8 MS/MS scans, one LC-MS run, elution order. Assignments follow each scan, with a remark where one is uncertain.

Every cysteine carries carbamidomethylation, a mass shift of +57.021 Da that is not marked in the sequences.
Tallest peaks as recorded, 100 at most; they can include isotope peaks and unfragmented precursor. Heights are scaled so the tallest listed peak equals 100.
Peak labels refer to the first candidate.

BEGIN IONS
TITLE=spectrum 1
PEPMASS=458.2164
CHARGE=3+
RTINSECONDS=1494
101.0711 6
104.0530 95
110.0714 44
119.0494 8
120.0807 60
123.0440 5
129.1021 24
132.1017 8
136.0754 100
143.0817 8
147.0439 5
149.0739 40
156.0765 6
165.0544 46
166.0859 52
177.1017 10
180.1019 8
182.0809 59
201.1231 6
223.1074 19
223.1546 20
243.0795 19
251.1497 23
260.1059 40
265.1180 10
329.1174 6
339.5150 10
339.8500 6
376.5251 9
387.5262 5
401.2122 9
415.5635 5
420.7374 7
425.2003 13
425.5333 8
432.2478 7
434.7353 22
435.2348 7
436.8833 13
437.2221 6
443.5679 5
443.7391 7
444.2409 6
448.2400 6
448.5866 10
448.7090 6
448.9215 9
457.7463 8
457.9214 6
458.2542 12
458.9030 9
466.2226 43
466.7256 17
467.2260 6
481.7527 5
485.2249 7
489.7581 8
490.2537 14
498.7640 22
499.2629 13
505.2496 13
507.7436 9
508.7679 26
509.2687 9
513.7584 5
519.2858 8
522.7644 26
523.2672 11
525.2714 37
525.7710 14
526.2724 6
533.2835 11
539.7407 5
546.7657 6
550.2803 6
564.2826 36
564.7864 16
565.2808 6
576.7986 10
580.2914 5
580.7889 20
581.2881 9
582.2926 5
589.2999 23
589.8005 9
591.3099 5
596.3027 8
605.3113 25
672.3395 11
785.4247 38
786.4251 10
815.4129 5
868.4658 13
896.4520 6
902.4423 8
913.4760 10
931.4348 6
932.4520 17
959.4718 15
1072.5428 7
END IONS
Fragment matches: 101.0711 = Q immonium, 104.0530 = M immonium, 136.0754 = Y immonium, 182.0809 = y1, 243.0795 = b2-NH3, 260.1059 = b2, 265.1180 = y2-CH4SO, 329.1174 = y2, 436.8833 = precursor-CH4SO+++, 437.2221 = precursor-CH4SO+++ M+1, 466.2226 = b9++, 466.7256 = b9++ M+1, 467.2260 = b9++ M+2, 481.7527 = y9-CH4SO++, 513.7584 = y9++, 522.7644 = b10++, 523.2672 = b10++ M+1, 931.4348 = b9
ID: MQSGRKGADIM[+15.9949]Y
Chance of being right: 0.90

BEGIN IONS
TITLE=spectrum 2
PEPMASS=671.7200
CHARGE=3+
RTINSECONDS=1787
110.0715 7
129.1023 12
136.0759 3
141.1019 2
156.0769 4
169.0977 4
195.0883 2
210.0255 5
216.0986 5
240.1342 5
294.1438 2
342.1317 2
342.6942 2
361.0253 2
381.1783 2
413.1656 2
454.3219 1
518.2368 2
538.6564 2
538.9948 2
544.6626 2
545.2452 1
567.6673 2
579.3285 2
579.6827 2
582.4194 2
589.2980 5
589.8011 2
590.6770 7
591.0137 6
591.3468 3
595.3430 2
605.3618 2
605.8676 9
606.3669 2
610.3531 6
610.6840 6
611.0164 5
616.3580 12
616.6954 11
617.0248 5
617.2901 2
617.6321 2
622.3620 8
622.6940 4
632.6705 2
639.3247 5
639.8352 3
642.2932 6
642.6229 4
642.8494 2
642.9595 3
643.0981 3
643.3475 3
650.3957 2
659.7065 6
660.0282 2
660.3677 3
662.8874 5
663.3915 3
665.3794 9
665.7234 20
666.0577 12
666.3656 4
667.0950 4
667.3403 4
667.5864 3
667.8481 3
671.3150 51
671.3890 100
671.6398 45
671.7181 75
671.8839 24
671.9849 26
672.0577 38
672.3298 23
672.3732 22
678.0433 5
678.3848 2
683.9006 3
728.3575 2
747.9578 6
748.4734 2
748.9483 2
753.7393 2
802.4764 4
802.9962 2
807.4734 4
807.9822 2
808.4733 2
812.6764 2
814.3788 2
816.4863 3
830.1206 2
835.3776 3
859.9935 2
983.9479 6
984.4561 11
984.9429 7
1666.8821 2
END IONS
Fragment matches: 110.0715 = H immonium, 294.1438 = y2, 342.6942 = b5++, 381.1783 = y3, 518.2368 = y4, 590.6770 = y14+++, 591.0137 = y14+++ M+1, 591.3468 = y14+++ M+2, 665.3794 = precursor-H2O+++, 666.3656 = b5-H2O, 667.3403 = b5-NH3, 683.9006 = b11++, 747.9578 = b12++, 807.4734 = b13-H2O++, 807.9822 = b13-H2O++ M+1, 816.4863 = b13++, 859.9935 = b14++
ID: LEERRVKEVVKKHSQF as its M+1 isotope
Chance of being right: 0.55
Lower-ranked matches: anything else (0.45)

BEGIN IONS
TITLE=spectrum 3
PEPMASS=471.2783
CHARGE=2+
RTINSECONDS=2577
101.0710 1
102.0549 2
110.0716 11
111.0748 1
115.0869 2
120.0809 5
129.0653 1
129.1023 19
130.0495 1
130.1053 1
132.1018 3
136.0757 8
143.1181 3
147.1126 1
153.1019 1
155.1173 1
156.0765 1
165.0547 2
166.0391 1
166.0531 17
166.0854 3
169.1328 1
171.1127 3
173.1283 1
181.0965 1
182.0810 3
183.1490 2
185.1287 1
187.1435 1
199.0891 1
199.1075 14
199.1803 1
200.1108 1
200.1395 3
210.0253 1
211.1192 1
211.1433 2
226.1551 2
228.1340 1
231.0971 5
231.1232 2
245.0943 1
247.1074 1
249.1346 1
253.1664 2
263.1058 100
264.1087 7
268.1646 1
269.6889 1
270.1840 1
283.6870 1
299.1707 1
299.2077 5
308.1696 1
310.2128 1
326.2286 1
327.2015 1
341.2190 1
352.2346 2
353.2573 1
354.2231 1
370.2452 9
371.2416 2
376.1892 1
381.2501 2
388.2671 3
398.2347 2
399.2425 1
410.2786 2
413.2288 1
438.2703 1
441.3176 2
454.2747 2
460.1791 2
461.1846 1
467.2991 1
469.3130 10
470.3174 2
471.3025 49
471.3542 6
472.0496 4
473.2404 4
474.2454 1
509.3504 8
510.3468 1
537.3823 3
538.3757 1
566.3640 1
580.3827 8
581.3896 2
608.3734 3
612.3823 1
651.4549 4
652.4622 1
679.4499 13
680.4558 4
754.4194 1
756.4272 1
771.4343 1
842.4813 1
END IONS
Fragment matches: 102.0549 = y1-CH4SO, 143.1181 = a2, 153.1019 = b2-H2O, 166.0531 = y1, 171.1127 = b2, 183.1490 = internal PL-CO, 199.1075 = y2-CH4SO, 200.1108 = y2-CH4SO M+1, 200.1395 = internal AK, 211.1433 = internal PL, 226.1551 = b5-H2O++, 245.0943 = y2-H2O, 263.1058 = y2, 264.1087 = y2 M+1, 268.1646 = internal AVP, 283.6870 = b6++, 299.2077 = b3, 310.2128 = internal VPL, 352.2346 = b4-H2O, 370.2452 = b4, 376.1892 = y3, 381.2501 = internal AVPL, 413.2288 = y8-NH3++, 441.3176 = a5, 469.3130 = b5, 470.3174 = b5 M+1, 473.2404 = y4, 474.2454 = y4 M+1, 566.3640 = b6, 651.4549 = a7, 652.4622 = a7 M+1, 679.4499 = b7, 680.4558 = b7 M+1, 754.4194 = y7-NH3, 771.4343 = y7, 842.4813 = y8
ID: VAKAVPLPM[+15.9949]
Chance of being right: 0.99

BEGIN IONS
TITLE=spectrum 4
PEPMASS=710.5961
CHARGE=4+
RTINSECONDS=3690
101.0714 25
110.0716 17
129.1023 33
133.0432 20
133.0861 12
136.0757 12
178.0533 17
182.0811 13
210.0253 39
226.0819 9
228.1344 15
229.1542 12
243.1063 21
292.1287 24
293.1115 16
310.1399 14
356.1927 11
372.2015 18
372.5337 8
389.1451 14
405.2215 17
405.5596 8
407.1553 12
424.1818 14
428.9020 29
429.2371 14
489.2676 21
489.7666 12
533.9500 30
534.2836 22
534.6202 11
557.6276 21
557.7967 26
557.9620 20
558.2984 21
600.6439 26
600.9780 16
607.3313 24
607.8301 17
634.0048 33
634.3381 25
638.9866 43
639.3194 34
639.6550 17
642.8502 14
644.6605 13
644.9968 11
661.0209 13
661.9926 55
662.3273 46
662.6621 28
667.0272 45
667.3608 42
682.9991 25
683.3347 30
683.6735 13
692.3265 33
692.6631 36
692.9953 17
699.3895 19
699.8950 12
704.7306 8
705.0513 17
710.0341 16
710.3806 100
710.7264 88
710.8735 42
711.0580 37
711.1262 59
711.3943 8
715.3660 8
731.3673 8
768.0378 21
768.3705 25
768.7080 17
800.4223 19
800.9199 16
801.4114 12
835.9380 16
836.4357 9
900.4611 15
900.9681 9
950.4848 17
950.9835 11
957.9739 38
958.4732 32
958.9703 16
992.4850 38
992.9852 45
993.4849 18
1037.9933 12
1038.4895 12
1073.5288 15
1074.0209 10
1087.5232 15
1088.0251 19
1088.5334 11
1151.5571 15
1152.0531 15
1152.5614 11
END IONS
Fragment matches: 101.0714 = Q immonium, 110.0716 = H immonium, 133.0432 = C(cam) immonium, 136.0757 = Y immonium, 182.0811 = y1, 228.1344 = internal VQ, 243.1063 = internal NQ, 292.1287 = y2-H2O, 293.1115 = y2-NH3, 310.1399 = y2, 356.1927 = internal QLN, 372.2015 = b9+++, 372.5337 = b9+++ M+1, 405.2215 = b10+++, 405.5596 = b10+++ M+1, 407.1553 = y3-NH3, 424.1818 = y3, 428.9020 = b11+++, 429.2371 = b11+++ M+1, 489.2676 = b8++, 489.7666 = b8++ M+1, 533.9500 = b14+++, 534.2836 = b14+++ M+1, 534.6202 = b14+++ M+2, 557.6276 = b15+++, 557.7967 = b9++, 557.9620 = b15+++ M+1, 558.2984 = b15+++ M+2, 600.6439 = b16+++, 600.9780 = b16+++ M+1, 607.3313 = b10++, 607.8301 = b10++ M+1, 638.9866 = b17+++, 639.3194 = b17+++ M+1, 639.6550 = b17+++ M+2, 642.8502 = b11++, 692.3265 = b18+++, 692.6631 = b18+++ M+1, 692.9953 = b18+++ M+2, 699.3895 = b12++, 699.8950 = b12++ M+1, 768.0378 = b20+++, 768.3705 = b20+++ M+1, 768.7080 = b20+++ M+2, 800.4223 = b14++, 800.9199 = b14++ M+1, 835.9380 = b15++, 836.4357 = b15++ M+1, 900.4611 = b16++, 900.9681 = b16++ M+1, 957.9739 = b17++, 958.4732 = b17++ M+1, 958.9703 = b17++ M+2, 1037.9933 = b18++, 1038.4895 = b18++ M+1, 1087.5232 = b19++, 1088.0251 = b19++ M+1, 1088.5334 = b19++ M+2, 1151.5571 = b20++, 1152.0531 = b20++ M+1, 1152.5614 = b20++ M+2
ID: RRPTIESHHVAISDAEDCVQLNQY as its M+1 isotope
Chance of being right: 0.99

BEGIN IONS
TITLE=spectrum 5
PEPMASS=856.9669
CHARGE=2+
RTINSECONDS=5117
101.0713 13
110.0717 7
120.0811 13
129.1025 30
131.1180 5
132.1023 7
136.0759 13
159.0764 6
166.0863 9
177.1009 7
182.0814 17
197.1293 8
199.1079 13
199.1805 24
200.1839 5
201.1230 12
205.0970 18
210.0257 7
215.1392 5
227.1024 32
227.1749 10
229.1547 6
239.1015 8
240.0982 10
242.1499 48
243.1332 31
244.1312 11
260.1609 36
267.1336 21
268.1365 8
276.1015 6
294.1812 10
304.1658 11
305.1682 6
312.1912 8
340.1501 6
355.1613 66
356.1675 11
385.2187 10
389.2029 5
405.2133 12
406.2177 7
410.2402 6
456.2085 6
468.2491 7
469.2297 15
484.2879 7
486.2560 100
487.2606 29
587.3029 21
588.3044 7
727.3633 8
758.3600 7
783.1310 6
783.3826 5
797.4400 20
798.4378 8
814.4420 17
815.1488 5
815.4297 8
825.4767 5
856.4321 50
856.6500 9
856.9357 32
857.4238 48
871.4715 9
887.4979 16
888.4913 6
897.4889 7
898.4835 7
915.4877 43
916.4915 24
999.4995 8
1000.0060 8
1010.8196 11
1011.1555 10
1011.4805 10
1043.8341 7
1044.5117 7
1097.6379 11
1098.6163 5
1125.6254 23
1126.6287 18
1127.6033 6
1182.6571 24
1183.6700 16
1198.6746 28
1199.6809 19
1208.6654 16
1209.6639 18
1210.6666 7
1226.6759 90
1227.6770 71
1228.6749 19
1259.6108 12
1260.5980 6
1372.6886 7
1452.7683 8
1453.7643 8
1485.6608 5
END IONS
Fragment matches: 101.0713 = Q immonium, 132.1023 = y1, 242.1499 = y2-H2O, 243.1332 = y2-NH3, 260.1609 = y2, 294.1812 = internal TPL-H2O, 312.1912 = internal TPL, 355.1613 = internal PEQ, 356.1675 = internal PEQ M+1, 385.2187 = b3, 389.2029 = y3, 456.2085 = internal TPEQ, 468.2491 = y4-H2O, 469.2297 = y4-NH3, 484.2879 = b4, 486.2560 = y4, 487.2606 = y4 M+1, 587.3029 = y5, 588.3044 = y5 M+1, 797.4400 = y7, 798.4378 = y7 M+1, 814.4420 = b7, 887.4979 = a8, 915.4877 = b8, 916.4915 = b8 M+1, 1097.6379 = a10, 1125.6254 = b10, 1126.6287 = b10 M+1, 1127.6033 = y10, 1198.6746 = a11, 1199.6809 = a11 M+1, 1208.6654 = b11-H2O, 1209.6639 = b11-H2O M+1, 1210.6666 = b11-H2O M+2, 1226.6759 = b11, 1227.6770 = b11 M+1, 1228.6749 = b11 M+2, 1452.7683 = b13, 1453.7643 = b13 M+1
ID: RLDVTTQTPLTPEQL as its M+1 isotope
Chance of being right: 0.99

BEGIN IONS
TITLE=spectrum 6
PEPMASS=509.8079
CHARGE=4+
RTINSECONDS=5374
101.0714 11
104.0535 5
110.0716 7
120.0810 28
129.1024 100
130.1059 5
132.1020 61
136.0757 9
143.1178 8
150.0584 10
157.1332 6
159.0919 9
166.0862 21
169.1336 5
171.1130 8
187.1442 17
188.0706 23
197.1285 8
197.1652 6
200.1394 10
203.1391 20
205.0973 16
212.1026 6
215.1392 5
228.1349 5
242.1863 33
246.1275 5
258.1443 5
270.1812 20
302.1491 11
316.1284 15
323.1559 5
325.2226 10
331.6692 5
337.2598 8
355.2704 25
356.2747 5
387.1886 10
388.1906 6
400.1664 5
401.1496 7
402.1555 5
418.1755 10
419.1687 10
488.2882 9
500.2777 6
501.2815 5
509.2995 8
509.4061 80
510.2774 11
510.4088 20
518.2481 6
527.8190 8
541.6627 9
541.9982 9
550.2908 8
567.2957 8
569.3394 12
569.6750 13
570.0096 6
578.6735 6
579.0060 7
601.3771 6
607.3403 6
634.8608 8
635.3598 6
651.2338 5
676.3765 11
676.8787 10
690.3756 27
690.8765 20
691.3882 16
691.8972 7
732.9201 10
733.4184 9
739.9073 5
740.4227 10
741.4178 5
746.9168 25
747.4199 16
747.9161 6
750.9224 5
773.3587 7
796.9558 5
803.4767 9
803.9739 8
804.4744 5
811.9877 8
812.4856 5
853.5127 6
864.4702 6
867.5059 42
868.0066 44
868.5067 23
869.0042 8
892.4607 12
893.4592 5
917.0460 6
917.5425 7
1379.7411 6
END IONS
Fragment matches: 101.0714 = Q immonium, 132.1020 = y1, 136.0757 = Y immonium, 169.1336 = b3-H2O++, 203.1391 = y2, 242.1863 = b2, 325.2226 = internal PVK, 337.2598 = b3-H2O, 355.2704 = b3, 356.2747 = b3 M+1, 488.2882 = internal PVKY, 527.8190 = b9++, 567.2957 = internal PRNAQ, 578.6735 = b15+++, 579.0060 = b15+++ M+1, 803.4767 = b14++, 803.9739 = b14++ M+1, 804.4744 = b14++ M+2, 867.5059 = b15++, 868.0066 = b15++ M+1, 868.5067 = b15++ M+2, 869.0042 = b15++ M+3, 917.0460 = b16++, 917.5425 = b16++ M+1
ID: LKLPVKYPDLPRNAQVAL as its M+1 isotope
Chance of being right: 0.90

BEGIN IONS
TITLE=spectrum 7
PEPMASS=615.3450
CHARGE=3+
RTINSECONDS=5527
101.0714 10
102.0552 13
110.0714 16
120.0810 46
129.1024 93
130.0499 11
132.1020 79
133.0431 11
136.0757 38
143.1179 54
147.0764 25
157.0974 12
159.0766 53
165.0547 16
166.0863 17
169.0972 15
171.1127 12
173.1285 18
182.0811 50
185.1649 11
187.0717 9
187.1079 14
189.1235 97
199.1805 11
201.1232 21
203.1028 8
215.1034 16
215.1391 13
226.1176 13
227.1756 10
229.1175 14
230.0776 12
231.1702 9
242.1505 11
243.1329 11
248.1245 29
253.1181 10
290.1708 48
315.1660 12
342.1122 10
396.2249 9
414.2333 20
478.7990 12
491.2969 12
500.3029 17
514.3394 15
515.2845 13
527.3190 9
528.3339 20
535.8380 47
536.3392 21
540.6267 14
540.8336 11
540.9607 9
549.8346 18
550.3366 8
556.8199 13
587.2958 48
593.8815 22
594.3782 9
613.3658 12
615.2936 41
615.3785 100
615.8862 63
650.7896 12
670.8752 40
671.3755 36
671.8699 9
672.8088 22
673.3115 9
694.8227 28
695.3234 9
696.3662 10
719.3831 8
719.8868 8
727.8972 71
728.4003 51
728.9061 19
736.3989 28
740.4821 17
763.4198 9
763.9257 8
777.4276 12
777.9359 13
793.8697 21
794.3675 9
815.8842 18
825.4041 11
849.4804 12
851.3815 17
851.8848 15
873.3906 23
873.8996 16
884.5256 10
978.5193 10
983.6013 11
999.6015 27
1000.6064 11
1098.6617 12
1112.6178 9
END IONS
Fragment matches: 101.0714 = Q immonium, 102.0552 = E immonium, 132.1020 = y1, 159.0766 = a2, 171.1127 = y2-H2O, 187.0717 = b2, 189.1235 = y2, 290.1708 = y3, 315.1660 = b3, 396.2249 = b4-H2O, 414.2333 = b4, 515.2845 = b5, 556.8199 = b10++, 613.3658 = b11++, 670.8752 = b12++, 671.3755 = b12++ M+1, 719.3831 = b13-NH3++, 719.8868 = b13-NH3++ M+1, 727.8972 = b13++, 728.4003 = b13++ M+1, 728.9061 = b13++ M+2, 777.4276 = b14++, 777.9359 = b14++ M+1, 884.5256 = b8
ID: ADKVTKLQVELDNVTGL as its M+1 isotope
Chance of being right: 0.99

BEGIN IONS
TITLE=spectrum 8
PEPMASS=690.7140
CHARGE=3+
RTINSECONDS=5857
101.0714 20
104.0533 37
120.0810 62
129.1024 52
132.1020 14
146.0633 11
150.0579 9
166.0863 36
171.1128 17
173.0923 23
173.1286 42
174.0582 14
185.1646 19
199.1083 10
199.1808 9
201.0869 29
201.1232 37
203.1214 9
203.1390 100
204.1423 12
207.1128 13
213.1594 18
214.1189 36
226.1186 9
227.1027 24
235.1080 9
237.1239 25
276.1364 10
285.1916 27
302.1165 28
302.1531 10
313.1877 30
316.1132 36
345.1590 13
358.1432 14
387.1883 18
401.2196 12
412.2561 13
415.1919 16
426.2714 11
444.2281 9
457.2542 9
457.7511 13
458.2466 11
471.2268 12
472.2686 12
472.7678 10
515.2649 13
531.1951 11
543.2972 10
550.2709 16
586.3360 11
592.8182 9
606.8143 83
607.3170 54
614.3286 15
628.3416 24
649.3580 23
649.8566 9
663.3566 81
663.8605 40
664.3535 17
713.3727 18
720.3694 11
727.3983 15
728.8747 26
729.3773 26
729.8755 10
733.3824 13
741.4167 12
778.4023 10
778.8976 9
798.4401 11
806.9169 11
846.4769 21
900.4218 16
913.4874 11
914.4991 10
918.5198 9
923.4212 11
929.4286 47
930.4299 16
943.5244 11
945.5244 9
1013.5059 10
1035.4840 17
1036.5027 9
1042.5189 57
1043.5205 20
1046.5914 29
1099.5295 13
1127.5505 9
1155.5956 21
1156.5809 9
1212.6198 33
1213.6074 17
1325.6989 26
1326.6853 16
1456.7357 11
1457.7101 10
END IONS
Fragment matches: 104.0533 = M immonium, 173.0923 = a2, 201.0869 = b2, 203.1390 = y2, 204.1423 = y2 M+1, 214.1189 = internal VGG, 302.1531 = internal GLM, 313.1877 = internal VGGV, 316.1132 = b3, 345.1590 = internal MVGG, 401.2196 = internal GLMV, 606.8143 = b13++, 607.3170 = b13++ M+1, 663.3566 = b14++, 663.8605 = b14++ M+1, 720.3694 = b15-NH3++, 728.8747 = b15++, 729.3773 = b15++ M+1, 729.8755 = b15++ M+2, 778.4023 = b16++, 778.8976 = b16++ M+1, 806.9169 = b17++, 929.4286 = b10, 930.4299 = b10 M+1, 1042.5189 = b11, 1043.5205 = b11 M+1, 1155.5956 = b12, 1212.6198 = b13, 1325.6989 = b14, 1456.7357 = b15
ID: AEDVGSNKGAIIGLMVGGVVIA
Chance of being right: 0.99

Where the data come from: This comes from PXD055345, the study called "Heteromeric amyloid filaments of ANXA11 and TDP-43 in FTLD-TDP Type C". Species sampled: Homo sapiens. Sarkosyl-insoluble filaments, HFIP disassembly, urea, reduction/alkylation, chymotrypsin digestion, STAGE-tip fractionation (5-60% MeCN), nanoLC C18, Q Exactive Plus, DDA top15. Recorded for this sample: material: prefrontal cortex, sarkosyl-insoluble filament extract; clinical group: FTLD-TDP type C; extract: sarkosyl-insoluble, chymotrypsin digest; fraction: 3. Proteins were digested with chymotrypsin. Setup: Q Exactive Plus, HCD.